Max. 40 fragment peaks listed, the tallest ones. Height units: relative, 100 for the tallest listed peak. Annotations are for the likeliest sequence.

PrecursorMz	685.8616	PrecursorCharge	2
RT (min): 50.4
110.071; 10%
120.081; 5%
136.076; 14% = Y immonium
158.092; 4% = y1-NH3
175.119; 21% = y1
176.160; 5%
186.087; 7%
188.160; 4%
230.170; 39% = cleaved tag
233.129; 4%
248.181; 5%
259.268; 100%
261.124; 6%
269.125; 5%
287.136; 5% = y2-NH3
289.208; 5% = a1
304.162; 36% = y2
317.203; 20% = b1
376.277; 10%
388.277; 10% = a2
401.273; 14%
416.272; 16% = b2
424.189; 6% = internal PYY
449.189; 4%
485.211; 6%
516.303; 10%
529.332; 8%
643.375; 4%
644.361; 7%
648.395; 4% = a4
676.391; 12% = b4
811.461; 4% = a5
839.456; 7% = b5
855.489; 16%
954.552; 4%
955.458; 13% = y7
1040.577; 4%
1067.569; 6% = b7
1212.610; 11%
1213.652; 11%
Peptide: (+229.16)-SVPYYLDER
Assignment confidence: high, 99%
Other contenders: none
Modified residues: a TMT 6/10/11-plex tag on the N-terminus
Elemental formula: C60[13C]4H96N13[15N]O19
Mass error: +0.4 ppm
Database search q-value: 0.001
From protein: Endospore coat-associated protein YheC (yheC, O07544)
Residues the ladder does not order: P3-Y4, L6-D7

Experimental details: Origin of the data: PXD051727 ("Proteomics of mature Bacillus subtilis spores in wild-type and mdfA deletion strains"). The sample originates from Bacillus subtilis PY79. The sample: strain: PY79; material: mature spores; extract: high pH reversed-phase peptide fraction; fraction: 2. The protease used was trypsin. Mass spectrometer: Orbitrap Fusion.